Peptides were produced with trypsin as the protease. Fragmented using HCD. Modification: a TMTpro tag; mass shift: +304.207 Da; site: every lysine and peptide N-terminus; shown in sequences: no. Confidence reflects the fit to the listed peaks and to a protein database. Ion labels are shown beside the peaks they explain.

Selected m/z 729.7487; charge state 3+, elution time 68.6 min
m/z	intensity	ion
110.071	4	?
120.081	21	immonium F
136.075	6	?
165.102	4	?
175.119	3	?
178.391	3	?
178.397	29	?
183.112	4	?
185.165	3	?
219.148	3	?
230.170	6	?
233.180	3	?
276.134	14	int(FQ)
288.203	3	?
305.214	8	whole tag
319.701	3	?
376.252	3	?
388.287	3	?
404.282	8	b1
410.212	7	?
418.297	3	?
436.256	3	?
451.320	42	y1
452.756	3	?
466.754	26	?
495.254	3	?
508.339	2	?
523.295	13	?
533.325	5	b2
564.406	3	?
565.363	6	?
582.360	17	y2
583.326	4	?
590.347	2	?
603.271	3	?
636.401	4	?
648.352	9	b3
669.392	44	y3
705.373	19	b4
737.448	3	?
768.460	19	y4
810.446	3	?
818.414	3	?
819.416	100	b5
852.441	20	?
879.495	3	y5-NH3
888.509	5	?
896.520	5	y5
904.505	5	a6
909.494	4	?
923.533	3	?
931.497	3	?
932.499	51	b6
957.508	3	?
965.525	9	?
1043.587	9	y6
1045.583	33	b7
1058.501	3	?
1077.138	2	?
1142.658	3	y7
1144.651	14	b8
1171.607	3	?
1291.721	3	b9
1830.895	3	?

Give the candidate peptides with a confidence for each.
VEDGNILVFQVSMK
Chance of being right: 0.99

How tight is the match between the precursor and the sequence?
The expected m/z is 729.7495, making the error -1.1 ppm.